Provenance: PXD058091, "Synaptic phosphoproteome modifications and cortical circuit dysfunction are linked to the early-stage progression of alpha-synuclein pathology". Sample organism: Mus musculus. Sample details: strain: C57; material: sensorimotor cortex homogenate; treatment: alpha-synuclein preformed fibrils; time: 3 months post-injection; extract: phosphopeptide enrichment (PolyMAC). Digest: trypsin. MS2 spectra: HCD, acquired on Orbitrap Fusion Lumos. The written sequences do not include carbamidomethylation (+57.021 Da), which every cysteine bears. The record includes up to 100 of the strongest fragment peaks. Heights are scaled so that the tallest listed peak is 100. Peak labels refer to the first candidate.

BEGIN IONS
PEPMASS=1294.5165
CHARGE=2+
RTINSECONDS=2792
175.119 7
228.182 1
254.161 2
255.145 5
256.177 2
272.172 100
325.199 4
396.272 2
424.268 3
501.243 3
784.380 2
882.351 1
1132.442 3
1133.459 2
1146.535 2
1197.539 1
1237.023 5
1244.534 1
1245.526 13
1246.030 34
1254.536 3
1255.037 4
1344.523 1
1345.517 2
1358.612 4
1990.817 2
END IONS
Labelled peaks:
| m/z | ion |
|---|---|
| 175.119 | y1 +R |
| 272.172 | y2 +P |
| 501.243 | y4 +ND |
| 1132.442 | y9 |
| 1344.523 | y11 +PD |
| 256.177 | b2 +RV |
| 882.351 | b7 |
| 254.161 | y2-H2O |
| 255.145 | y2-NH3 |
| 325.199 | b3-H3PO4 |
| 424.268 | b4-H3PO4 |
| 784.380 | b7-H3PO4 |
| 1146.535 | b10-H3PO4 |
| 1358.612 | b12-H3PO4 |
| 228.182 | a2 |
| 1245.526 | parent-H3PO4²⁺ |
| 1246.030 | parent-H3PO4²⁺ 13C |
| 1345.517 | y11 13C |
Candidate: RVS[Phospho]VCAETFNPDEEEEDNDPR 90%
Molecular formula: C101H155N30O46PS; Mass error: +0.6 ppm; Backbone bonds with an ion: 7 of 20; Protein: cAMP-dependent protein kinase type II-alpha regulatory subunit (Prkar2a, P12367); Residues: 94-114; Species: Mus musculus